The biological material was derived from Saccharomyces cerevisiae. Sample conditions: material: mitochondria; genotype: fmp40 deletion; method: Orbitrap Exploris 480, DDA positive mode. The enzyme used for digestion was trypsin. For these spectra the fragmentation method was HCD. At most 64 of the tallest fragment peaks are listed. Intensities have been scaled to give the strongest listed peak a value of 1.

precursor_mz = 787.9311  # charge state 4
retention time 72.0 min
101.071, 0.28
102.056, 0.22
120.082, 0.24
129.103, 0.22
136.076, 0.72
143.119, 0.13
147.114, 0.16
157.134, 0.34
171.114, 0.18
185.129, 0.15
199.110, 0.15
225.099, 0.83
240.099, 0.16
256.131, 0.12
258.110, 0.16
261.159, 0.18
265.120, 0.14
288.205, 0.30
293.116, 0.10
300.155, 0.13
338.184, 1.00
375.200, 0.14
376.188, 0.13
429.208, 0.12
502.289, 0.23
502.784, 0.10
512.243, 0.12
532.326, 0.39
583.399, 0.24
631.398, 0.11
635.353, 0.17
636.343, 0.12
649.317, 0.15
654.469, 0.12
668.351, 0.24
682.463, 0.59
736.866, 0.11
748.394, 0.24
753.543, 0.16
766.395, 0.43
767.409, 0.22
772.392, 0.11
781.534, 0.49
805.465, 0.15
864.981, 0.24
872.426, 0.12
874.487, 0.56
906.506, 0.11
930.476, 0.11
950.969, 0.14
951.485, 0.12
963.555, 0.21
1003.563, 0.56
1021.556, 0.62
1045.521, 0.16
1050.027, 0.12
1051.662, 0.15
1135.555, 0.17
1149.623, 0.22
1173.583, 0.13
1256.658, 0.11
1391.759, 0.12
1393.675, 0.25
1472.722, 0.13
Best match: RLLSIVVVGGGPTGVEAAGELQDYVHQDLR, probability 0.90
PTMs: none; Calculated monoisotopic mass: 3147.6677 Da; Error: +8.8 ppm; Bond coverage: 13 of 29; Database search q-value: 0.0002; Protein's organism: Saccharomyces cerevisiae; Order not shown by the fragments: R1-I5, V8-G11, P12-V15, E16-A17, G19-L21, H26-D28, L29-R30
Matched peaks:
y2 +LR	288.205
y5 +HQD	668.351
y6 +V	767.409
y7 +Y	930.476
y8 +D	1045.521
y9 +Q	1173.583
y12 +GEL	1472.722
y12++	736.866
y13++ +A	772.392
y15++ +EA	872.426
b5	583.399
b6 +V	682.463
b7 +V	781.534
b11	1051.662
y6-H2O++	375.200
a6	654.469
a7	753.543
internal-AGE-H2O	240.099
internal-GPT	256.131
internal-AGE	258.110
internal-VEA	300.155
Q immonium	101.071
E immonium	102.056
Y immonium	136.076